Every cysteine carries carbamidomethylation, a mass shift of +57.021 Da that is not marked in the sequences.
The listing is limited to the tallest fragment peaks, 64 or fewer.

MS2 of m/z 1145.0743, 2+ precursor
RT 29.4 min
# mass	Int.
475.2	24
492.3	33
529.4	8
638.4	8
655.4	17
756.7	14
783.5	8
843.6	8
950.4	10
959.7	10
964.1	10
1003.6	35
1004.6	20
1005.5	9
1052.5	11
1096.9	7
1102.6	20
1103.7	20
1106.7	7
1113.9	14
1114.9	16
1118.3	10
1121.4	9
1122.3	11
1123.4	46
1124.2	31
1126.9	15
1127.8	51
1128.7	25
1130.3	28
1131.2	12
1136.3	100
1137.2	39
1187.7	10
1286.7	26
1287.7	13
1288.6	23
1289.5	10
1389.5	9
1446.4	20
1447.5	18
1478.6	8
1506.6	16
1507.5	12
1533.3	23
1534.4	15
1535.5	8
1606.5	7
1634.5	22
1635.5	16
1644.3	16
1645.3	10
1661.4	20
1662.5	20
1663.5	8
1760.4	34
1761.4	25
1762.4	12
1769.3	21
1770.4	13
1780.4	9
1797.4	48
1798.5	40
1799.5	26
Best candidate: VSSVRVQSGTWVGYQYPGYR, probability 99%
PTMs: none | Calculated monoisotopic mass: 2288.1338 Da | Error: +0.1 ppm | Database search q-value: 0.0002 | Protein match: Beta-crystallin B2 (Crybb2, P62697) | Residues whose order the peaks leave open: V1-R5, T10-Y14, P17-R20
Explained peaks:
y11	1389.5
y12	1446.4
y13	1533.3
y14	1661.4
y15	1760.4
b14	1506.6
b15	1634.5
b16	1797.4
y14-NH3	1644.3
b16-NH3	1780.4
a14	1478.6
a15	1606.5
y12 iso1	1447.5
b14 iso1	1507.5
y13 iso1	1534.4
b15 iso1	1635.5
y14-NH3 iso1	1645.3
y14 iso1	1662.5
y15 iso1	1761.4
b16 iso1	1798.5

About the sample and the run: Species of origin: Rattus norvegicus. Sample details: strain: Brown Norway; material: retina. Cleaved with trypsin. Instrument | LTQ Orbitrap Velos. MS2 resolution: low (0.5 m/z tolerance).